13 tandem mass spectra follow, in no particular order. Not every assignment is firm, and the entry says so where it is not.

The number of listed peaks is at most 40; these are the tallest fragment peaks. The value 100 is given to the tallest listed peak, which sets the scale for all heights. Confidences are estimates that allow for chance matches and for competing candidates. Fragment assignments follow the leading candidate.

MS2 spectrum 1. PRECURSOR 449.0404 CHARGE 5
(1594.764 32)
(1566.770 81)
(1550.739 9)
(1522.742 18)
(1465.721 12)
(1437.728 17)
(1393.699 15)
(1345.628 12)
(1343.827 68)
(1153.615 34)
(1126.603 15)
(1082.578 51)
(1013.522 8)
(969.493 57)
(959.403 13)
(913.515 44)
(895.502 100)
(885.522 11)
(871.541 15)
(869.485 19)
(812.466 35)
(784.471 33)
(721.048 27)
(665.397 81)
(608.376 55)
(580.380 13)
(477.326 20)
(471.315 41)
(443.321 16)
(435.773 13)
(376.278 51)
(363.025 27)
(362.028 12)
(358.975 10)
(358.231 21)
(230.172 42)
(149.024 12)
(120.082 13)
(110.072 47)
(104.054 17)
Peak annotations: y1 +K(+229.16) = 376.278, y2 +T = 477.326, y7 = 1013.522, y8 +L = 1126.603, b2 +(+229.16)-AG = 358.231, b3 +L = 471.315, b4 +H = 608.376, b5 +G = 665.397, b6 +F = 812.466, b7 +T = 913.515, b13 = 1594.764, b7-H2O = 895.502, a3 = 443.321, a4 = 580.380, a6 = 784.471, a7 = 885.522, a13 = 1566.770, Imm-M = 104.054, Imm-H = 110.072, Imm-F = 120.082, whole tag = 230.172
Peptide matches: {"(+229.16)-AGLHGFTMALAQEVATK(+229.16) with a calcium ion in place of two protons (+37.947 Da); the site is not settled": "90%"}
Source protein: Acetoacetyl-CoA reductase (phaB, P14697)

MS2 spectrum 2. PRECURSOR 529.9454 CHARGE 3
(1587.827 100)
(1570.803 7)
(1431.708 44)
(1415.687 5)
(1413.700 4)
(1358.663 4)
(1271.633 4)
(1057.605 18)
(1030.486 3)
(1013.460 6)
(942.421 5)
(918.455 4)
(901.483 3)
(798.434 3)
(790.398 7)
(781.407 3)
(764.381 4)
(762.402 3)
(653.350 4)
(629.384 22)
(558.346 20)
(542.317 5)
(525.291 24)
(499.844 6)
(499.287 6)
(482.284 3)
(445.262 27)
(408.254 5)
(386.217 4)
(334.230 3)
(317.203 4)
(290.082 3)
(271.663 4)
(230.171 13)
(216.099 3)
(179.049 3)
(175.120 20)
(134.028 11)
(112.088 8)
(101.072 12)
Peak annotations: y1 +R = 175.120, y4 +PNR = 542.317, y4++ = 271.663, y8 = 1030.486, y10 +QI = 1271.633, b1 +(+229.16)-S = 317.203, b2 +Q = 445.262, b3 +I = 558.346, b4 +A = 629.384, b6 +C(+57.02)Q(+0.98) = 918.455, y4-NH3 = 525.291, y5-NH3 = 653.350, y7-NH3 = 942.421, y8-NH3 = 1013.460, prec = 1587.827, Imm-Q = 101.072, Imm-R-NH3 = 112.088, whole tag = 230.171
Peptide matches: {"(+229.16)-SQIAC(+57.02)Q(+0.98)QPNRR": "95%"}
Matched intensity: 66%; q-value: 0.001; Source protein: OmpA family protein (H16_A0788, Q0KDI6); Order taken from the database: C5-Q6, P8-R10

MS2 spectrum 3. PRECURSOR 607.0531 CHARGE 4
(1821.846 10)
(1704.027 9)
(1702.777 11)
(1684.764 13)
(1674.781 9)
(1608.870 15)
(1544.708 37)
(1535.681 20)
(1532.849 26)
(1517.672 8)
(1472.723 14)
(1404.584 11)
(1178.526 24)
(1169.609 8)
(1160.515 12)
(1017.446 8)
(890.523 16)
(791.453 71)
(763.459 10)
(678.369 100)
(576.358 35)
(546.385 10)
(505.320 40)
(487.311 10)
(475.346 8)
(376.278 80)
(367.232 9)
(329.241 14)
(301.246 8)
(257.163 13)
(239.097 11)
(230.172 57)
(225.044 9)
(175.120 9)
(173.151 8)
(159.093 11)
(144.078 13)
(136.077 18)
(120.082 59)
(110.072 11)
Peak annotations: y1 +K(+229.16) = 376.278, y2 +E = 505.320, y3 +A = 576.358, y9 = 1178.526, y12 +LED = 1535.681, b1 +(+229.16)-V = 329.241, b4 +YDA = 678.369, b5 +L = 791.453, b6 +V = 890.523, b12 = 1544.708, b14 +AS = 1702.777, y2-H2O = 487.311, y7-NH3 = 1017.446, y9-H2O = 1160.515, y11-H2O = 1404.584, y12-H2O = 1517.672, b14-H2O = 1684.764, a1 = 301.246, a5 = 763.459, a14 = 1674.781, Imm-F = 120.082, Imm-Y = 136.077, whole tag = 230.172
Peptide matches: {"(+229.16)-VYDALVLEDSGDASFAEK(+229.16) and a potassium ion in place of a proton (+37.956 Da), position not fixed by the fragments": "90%"}
Source protein: ATP synthase subunit beta (atpD, Q0K5M7)

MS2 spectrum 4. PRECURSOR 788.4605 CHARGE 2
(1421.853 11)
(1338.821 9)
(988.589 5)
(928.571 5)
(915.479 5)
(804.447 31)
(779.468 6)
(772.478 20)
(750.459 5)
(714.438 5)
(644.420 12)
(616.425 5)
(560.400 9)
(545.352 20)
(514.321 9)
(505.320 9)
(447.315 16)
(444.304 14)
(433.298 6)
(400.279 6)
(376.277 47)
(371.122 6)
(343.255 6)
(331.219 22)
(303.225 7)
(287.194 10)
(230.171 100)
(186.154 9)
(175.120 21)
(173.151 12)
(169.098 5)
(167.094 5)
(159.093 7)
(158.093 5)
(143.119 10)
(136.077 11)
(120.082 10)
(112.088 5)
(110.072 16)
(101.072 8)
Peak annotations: y1 +K(+229.16) = 376.277, y2 +E = 505.320, y4 +PW(+15.99) = 804.447, b1 +(+229.16)-T = 331.219, b2 +I = 444.304, b3 +T = 545.352, b4 +V = 644.420, b5 +Q = 772.478, y5-NH3 = 915.479, a1 = 303.225, a4 = 616.425, Imm-Q = 101.072, Imm-W = 159.093, whole tag = 230.171
Peptide matches: {"(+229.16)-TITVQPW(+15.99)EK(+229.16)": "40%", "(+229.16)-TITVQP(+15.99)WEK(+229.16)": "35%"}
Positional isomers that this scan does not fully resolve.

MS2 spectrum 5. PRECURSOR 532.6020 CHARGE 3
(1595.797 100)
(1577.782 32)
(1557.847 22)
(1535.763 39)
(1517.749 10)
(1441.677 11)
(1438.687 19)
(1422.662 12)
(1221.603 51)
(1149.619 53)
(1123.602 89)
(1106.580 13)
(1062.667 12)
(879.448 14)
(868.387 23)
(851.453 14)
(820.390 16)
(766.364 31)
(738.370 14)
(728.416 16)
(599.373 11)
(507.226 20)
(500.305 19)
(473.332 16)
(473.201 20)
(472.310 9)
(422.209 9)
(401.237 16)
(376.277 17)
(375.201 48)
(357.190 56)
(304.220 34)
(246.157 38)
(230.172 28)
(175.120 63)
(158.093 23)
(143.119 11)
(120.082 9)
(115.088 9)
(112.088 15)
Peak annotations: y1 +R = 175.120, y2 +A = 246.157, y3 +E = 375.201, b2 +(+229.16)-GN = 401.237, b3 +V = 500.305, b4 +V = 599.373, b5 +E(+37.95) = 766.364, b6 +L = 879.448, b9 +VAG = 1106.580, b10 +D = 1221.603, y1-NH3 = 158.093, y3-H2O = 357.190, y4-NH3 = 473.201, a3 = 472.310, a5 = 738.370, a6 = 851.453, prec = 1595.797, Imm-R-NH3 = 112.088, whole tag = 230.172
Peptide matches: {"(+229.16)-GNVVELVAGDEAR with a calcium ion in place of two protons (+37.947 Da) (unlocalised)": "90%"}
Source protein: DUF5666 domain-containing protein (H16_A0496, Q0KEC5)

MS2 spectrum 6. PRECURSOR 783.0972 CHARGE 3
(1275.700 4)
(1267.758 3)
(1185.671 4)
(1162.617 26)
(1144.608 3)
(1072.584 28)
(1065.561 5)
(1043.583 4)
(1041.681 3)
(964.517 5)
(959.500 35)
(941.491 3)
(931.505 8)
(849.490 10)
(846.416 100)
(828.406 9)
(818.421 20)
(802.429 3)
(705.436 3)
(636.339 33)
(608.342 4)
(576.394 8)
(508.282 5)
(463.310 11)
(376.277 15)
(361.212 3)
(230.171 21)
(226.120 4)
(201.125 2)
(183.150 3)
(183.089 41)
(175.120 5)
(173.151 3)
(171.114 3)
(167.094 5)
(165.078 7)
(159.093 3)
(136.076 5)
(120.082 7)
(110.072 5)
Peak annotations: y1 +K(+229.16) = 376.277, y2 +S = 463.310, y3 +L = 576.394, y4 +E = 705.436, y6 +GS = 849.490, y7 +D = 964.517, y8 +T = 1065.561, y9 +P = 1162.617, y10 +L = 1275.700, b4 = 846.416, b5 +I = 959.500, b6 +L = 1072.584, b7 +L = 1185.671, y9-H2O = 1144.608, b4-H2O = 828.406, b5-H2O = 941.491, a4 = 818.421, a5 = 931.505, internal LS = 201.125, Imm-H = 110.072, Imm-F = 120.082, whole tag = 230.171
Peptide matches: {"(+229.16)-M(+15.99)FQH(+57.02)ILLPTDGSELSK(+229.16)": "70%"}

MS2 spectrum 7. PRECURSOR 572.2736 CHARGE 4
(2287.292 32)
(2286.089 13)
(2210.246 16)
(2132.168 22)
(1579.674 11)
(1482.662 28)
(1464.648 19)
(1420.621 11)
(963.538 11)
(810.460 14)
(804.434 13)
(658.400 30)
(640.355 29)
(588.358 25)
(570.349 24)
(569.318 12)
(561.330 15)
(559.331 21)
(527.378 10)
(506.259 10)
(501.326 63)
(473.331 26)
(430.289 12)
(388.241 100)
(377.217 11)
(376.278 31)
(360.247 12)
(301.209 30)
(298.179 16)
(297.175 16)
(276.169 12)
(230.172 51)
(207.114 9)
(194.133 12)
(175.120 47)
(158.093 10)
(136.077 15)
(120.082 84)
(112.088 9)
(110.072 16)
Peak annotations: y1 +R = 175.120, y2 +T = 276.169, y3 +T = 377.217, y13 = 1482.662, b1 +(+229.16)-A = 301.209, b2 +S = 388.241, b3 +L = 501.326, b4 +S = 588.358, b6 +TD = 804.434, y1-NH3 = 158.093, y13-H2O = 1464.648, y14-H2O = 1579.674, b4-H2O = 570.349, a2 = 360.247, a3 = 473.331, prec = 2286.089, Imm-R-NH3 = 112.088, Imm-F = 120.082, whole tag = 230.172
Peptide matches: {"(+229.16)-ASLSTDSFISAASFQETTR with a calcium ion in place of two protons (+37.947 Da); the site is not settled": "40%"}

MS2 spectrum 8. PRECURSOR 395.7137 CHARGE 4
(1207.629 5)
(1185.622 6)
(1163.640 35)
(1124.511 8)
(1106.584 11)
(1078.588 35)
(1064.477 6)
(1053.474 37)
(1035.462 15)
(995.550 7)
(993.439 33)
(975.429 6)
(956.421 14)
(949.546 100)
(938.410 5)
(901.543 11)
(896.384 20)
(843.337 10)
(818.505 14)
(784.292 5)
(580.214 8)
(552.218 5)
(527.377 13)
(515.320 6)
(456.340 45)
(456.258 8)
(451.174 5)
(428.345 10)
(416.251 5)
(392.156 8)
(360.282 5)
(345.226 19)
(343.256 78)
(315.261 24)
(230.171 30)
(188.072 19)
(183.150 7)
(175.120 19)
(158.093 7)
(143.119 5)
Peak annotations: y1 +R = 175.120, y3 +GL = 345.226, y7 = 843.337, y8 +I = 956.421, y9 +P = 1053.474, y10 +A = 1124.511, b1 +(+229.16)-L = 343.256, b2 +I = 456.340, b3 +A = 527.377, b8 = 1106.584, y1-NH3 = 158.093, y4-H2O = 456.258, y8-H2O = 938.410, y9-H2O = 1035.462, a1 = 315.261, a2 = 428.345, a8 = 1078.588, internal PIAME(+37.95) = 580.214, whole tag = 230.171
Peptide matches: {"(+229.16)-LIAPIAMEEGLR with a calcium ion in place of two protons (+37.947 Da); the site is not settled": "90%"}
Source protein: Elongation factor Tu (tuf1, Q0K5Z9)

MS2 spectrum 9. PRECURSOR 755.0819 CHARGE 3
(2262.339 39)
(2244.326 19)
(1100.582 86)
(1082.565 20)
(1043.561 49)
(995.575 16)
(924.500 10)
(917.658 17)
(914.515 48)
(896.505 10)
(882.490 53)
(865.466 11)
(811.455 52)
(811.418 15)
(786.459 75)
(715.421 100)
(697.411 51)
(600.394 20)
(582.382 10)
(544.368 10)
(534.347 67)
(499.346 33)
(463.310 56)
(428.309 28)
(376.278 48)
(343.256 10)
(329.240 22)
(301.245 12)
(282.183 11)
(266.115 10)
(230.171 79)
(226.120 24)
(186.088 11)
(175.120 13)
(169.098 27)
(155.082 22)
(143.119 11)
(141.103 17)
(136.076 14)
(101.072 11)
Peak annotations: y1 +K(+229.16) = 376.278, y2 +S = 463.310, y3 +A = 534.347, y4 +Y = 697.411, y5 +N = 811.455, y6 +A = 882.490, y7 +L = 995.575, b1 +(+229.16)-V = 329.240, b2 +V = 428.309, b3 +A = 499.346, b4 +T = 600.394, b5 +D = 715.421, b6 +A = 786.459, b7 +Q = 914.515, b8 +Q(+0.98) = 1043.561, b9 +G = 1100.582, y6-NH3 = 865.466, b4-H2O = 582.382, b7-H2O = 896.505, b9-H2O = 1082.565, a1 = 301.245, internal PA-CO = 141.103, internal GP = 155.082, internal PA = 169.098, internal AN = 186.088, internal GPA = 226.120, internal PAL = 282.183, Imm-Q = 101.072, Imm-Y = 136.076, whole tag = 230.171
Peptide matches: {"(+229.16)-VVATDAQQ(+0.98)GPALANYASK(+229.16)": "99%"}
Matched intensity: 88%; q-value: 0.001; Source protein: ABC-type transporter, periplasmic component: HAAT family (livK2, Q0K7B6); Order taken from the database: P10-A11

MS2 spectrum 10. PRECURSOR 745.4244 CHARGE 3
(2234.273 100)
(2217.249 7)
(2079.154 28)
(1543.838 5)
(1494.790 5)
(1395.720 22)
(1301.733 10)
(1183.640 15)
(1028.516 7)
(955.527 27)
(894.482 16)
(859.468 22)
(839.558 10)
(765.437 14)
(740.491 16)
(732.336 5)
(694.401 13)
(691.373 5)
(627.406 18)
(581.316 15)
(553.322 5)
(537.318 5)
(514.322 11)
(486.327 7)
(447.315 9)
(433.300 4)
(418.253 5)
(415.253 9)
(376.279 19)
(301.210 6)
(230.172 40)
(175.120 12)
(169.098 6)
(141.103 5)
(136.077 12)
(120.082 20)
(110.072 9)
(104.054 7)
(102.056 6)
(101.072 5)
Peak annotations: y1 +K(+229.16) = 376.279, y2 +A = 447.315, y11 = 1395.720, y12 +V = 1494.790, b1 +(+229.16)-A = 301.210, b2 +N = 415.253, b3 +V = 514.322, b4 +L = 627.406, b5 +L = 740.491, b6 +V = 839.558, b10 = 1301.733, b13 +AGN = 1543.838, a3 = 486.327, prec = 2234.273, Imm-M = 104.054, whole tag = 230.172
Peptide matches: {"(+229.16)-ANVLLVPDLDAGNMLAK(+229.16), carrying a sodium ion in place of a proton (+21.982 Da) at an undetermined site": "90%"}
Source protein: Phosphate acetyltransferase (pta1, Q0K0Q8)

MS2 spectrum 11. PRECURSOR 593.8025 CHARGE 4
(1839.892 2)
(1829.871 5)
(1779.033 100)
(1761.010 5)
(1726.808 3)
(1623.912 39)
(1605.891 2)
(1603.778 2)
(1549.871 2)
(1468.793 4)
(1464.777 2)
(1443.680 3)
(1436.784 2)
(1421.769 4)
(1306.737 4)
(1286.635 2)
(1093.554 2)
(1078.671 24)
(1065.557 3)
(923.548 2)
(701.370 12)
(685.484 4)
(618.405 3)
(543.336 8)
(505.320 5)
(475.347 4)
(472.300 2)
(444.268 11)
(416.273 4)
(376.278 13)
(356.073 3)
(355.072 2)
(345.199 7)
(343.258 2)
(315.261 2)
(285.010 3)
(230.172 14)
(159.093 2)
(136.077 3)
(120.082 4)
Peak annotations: no ion series assigned
Peptide matches: none found

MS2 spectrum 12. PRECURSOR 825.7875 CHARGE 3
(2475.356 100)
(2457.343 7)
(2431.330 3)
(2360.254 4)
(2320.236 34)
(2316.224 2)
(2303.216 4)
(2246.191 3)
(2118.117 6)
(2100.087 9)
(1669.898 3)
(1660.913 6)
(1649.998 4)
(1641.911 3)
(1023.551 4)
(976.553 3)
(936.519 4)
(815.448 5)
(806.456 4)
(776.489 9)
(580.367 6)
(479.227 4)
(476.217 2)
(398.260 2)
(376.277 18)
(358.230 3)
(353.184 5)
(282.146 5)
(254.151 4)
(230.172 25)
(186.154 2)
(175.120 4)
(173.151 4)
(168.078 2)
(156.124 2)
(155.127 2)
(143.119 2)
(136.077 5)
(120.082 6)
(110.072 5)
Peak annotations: no ion series assigned
Peptide matches: unidentified

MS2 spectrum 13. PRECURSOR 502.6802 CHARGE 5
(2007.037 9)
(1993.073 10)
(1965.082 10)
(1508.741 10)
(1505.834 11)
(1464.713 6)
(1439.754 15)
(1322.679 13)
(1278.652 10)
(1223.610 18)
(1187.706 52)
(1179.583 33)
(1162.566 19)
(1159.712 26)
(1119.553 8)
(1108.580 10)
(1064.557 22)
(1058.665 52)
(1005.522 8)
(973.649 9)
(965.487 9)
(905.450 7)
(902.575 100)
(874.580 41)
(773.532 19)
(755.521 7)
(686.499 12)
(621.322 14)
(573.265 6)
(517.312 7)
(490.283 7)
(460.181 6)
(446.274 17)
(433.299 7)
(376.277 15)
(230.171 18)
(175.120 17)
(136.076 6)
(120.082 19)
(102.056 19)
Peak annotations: y1 +R = 175.120, y4 +GIT = 446.274, y5 +A = 517.312, y11 = 1223.610, y12 +V = 1322.679, y14 +GE = 1508.741, b2 +(+229.16)-VK(+229.16) = 686.499, b3 +S = 773.532, b4 +E = 902.575, b6 +VG = 1058.665, b7 +E = 1187.706, b9 +VD(+37.95) = 1439.754, b14 = 1993.073, b3-H2O = 755.521, a4 = 874.580, a7 = 1159.712, a14 = 1965.082, Imm-E = 102.056, whole tag = 230.171
Peptide matches: {"(+229.16)-VK(+229.16)SEVGEVDVLINNAGITR plus a calcium ion in place of two protons (+37.947 Da), site not determined": "90%"}
Source protein: Acetoacetyl-CoA reductase (phaB, P14697)

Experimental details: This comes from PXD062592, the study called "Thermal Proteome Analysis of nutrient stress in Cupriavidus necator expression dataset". Sample source (organism): Cupriavidus necator H16. Enzyme: trypsin. The spectra were recorded on Q Exactive. Fragments with a clear isotope pattern were recalculated as singly charged ions.